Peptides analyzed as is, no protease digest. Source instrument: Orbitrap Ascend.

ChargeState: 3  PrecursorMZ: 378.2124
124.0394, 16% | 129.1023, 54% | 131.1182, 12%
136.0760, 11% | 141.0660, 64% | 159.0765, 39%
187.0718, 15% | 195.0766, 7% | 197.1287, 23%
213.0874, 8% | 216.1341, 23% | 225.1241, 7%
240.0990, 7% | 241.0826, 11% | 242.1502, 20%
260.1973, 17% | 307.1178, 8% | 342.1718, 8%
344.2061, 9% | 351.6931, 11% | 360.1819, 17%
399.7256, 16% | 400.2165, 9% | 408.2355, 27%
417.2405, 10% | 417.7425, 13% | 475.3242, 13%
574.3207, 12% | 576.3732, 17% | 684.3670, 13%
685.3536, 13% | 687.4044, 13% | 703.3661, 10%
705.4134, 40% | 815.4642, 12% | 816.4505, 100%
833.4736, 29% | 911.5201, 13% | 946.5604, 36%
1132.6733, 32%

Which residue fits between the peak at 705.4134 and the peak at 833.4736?
The gap equals 128.0602 and corresponds to glutamine (Q), which has a residue mass of 128.0586.

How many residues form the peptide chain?
A total of 10 residues.

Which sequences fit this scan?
{"GEIQETSKKI": 0.99}

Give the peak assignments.
159.0765 a2
187.0718 b2
216.1341 internal SK
242.1502 internal IQ
260.1973 y2
344.2061 y6-18^2+
408.2355 y7-18^2+
417.2405 y7^2+
475.3242 y4
576.3732 y5
687.4044 y6-18
705.4134 y6
815.4642 y7-18
816.4505 y7-17
833.4736 y7
946.5604 y8

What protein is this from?
AP-1 complex subunit sigma-3 (AP1S3, Q96PC3), residues 121 to 130.

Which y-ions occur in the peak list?
y2, y4, y5, y6, y7 and y8.

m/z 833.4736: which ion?
You are looking at y7 at m/z 833.4736, which corresponds to the last 7 residues (QETSKKI), charge 1+.